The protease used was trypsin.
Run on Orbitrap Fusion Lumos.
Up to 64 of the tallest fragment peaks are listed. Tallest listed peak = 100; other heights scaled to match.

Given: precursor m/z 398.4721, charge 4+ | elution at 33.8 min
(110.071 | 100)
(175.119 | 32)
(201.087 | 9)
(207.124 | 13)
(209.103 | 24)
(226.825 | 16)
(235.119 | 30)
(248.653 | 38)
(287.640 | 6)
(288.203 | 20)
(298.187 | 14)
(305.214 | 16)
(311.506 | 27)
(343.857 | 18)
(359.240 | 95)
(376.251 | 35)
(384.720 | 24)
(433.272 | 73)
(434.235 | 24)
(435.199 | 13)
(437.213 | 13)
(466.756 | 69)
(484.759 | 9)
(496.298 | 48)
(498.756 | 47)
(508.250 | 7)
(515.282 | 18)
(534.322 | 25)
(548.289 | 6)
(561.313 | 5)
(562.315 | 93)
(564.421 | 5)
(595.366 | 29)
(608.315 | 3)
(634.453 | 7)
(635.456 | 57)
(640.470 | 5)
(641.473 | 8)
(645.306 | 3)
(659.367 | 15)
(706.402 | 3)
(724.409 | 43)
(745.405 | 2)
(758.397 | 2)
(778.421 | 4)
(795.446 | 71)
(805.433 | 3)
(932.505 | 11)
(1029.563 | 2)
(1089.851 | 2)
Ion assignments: 110.071: immonium H, 175.119: y1, 201.087: internal-AE, 207.124: internal-PH-CO, 209.103: internal-HA, 235.119: internal-PH, 248.653: y4^2, 288.203: y2, 298.187: y5^2, 305.214: tag ion, 311.506: y8^3, 343.857: y9^3, 359.240: y3, 376.251: b1, 433.272: b2, 434.235: b6^2, 435.199: internal-EPHA, 437.213: internal-HAEV, 466.756: y8^2, 496.298: y4, 498.756: b7^2, 515.282: y9^2, 534.322: a3, 548.289: b8^2, 562.315: b3, 595.366: y5, 608.315: y11^2, 659.367: b4, 706.402: y6-H2O, 724.409: y6, 778.421: b5-H2O, 795.446: y7, 932.505: y8, 1029.563: y9
Call: (tmtpro)-AGEPHAEVHALR
Conf.: 99%
Also possible: none close
Modifications: a TMTpro tag on the N-terminus
Calculated mass: 1589.8599 Da
Matched intensity: 87%
Bond coverage: 11 of 11
Measured neutral mass: 1589.859 Da
Residues the ladder does not order: none